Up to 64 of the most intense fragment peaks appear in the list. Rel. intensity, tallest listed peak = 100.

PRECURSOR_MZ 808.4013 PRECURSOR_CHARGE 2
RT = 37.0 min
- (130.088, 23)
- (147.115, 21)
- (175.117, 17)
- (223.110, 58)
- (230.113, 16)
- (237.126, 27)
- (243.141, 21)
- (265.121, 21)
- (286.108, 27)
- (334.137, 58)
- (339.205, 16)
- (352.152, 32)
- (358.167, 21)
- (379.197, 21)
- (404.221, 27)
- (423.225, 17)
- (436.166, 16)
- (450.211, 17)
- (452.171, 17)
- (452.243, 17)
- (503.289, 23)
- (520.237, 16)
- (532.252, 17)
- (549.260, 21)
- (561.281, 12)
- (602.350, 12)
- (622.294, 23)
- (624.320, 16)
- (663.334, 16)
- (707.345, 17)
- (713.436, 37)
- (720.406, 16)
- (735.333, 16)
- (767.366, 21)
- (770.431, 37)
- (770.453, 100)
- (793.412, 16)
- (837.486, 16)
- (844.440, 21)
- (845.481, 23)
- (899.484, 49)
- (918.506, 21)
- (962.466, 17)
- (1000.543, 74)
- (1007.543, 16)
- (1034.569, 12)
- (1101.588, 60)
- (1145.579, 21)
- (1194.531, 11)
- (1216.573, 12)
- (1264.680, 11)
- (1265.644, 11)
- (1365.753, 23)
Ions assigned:
| m/z | ion |
|---|---|
| 175.117 | y1 +R |
| 404.221 | y3 +TQ |
| 503.289 | y4 +V |
| 713.436 | y6 +PL |
| 770.453 | y7 +G |
| 899.484 | y8 +E |
| 1000.543 | y9 +T |
| 1101.588 | y10 +T |
| 352.152 | b3 +SYT |
| 624.320 | y11-NH3(2+) |
| 334.137 | b3-H2O |
| 223.110 | a2 |
| 230.113 | TQ internal |
Call: SYTYTTEGPLVTQR
Probability: 99%
Precursor mass error: -0.6 ppm; Matched intensity: 43%; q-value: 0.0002; From protein: TEX13 family member D (Tex13d, A0A0G2JGA3); Position in protein: 288-301; Organism: Mus musculus; Residues whose order the peaks leave open: S1-T3, P9-L10, T12-Q13

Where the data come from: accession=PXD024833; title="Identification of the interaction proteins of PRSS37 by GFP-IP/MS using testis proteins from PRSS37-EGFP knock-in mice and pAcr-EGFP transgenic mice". The sample is from Mus musculus. Recorded for this sample: material: testis; genotype: PRSS37-EGFP knock-in heterozygous; extract: anti-GFP immunoprecipitation. Proteins were proteolysed with trypsin. Instrument of acquisition: TripleTOF 5600.